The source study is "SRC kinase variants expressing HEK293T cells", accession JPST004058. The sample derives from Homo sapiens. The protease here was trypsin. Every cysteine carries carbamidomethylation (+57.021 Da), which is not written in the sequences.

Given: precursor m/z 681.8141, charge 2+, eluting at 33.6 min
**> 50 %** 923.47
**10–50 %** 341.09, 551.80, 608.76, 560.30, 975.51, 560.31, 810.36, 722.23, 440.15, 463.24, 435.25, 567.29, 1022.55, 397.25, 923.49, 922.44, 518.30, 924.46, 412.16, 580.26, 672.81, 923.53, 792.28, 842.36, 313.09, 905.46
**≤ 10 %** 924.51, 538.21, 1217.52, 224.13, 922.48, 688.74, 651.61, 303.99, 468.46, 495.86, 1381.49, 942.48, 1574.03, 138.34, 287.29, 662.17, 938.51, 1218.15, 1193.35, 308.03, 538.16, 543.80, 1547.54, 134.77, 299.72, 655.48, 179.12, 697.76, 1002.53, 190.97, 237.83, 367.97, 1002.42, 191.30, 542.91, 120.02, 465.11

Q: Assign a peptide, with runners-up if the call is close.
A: Y(+79.97)PVPENWLHK
Assignment confidence: good

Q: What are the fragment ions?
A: 313.09 (a2); 341.09 (b2); 397.25 (y3); 412.16 (a3); 560.30 (y9++); 608.76 (b9++); 672.81 (prec-H2O++); 905.46 (y7-H2O); 923.47 (y7)

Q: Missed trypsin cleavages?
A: None were missed.

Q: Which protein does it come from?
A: Flap endonuclease 1 (FEN1, P39748), residues 268 to 277.